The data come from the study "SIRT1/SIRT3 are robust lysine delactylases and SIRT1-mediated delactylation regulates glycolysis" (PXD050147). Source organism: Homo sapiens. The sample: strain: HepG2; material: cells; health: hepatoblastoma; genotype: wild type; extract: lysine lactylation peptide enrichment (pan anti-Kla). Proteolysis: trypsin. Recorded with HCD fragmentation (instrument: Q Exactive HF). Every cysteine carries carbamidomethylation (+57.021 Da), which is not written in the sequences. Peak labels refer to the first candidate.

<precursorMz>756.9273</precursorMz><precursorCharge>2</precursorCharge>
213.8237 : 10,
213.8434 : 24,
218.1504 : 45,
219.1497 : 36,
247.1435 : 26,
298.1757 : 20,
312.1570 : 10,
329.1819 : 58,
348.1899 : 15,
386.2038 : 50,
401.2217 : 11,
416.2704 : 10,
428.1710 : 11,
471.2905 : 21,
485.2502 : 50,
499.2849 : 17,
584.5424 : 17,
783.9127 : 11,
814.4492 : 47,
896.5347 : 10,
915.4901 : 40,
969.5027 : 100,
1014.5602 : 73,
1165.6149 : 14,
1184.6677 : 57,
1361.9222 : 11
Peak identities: internal-VTP (298.1757), b2-NH3 (312.1570), b2 (329.1819), b3 (386.2038), a4 (471.2905), b4 (499.2849), y7 (814.4492), y8 (915.4901), y9 (1014.5602), y11 (1184.6677)
Hits:
1) K[+72.0211]QGIVTPIEAQTR (0.40)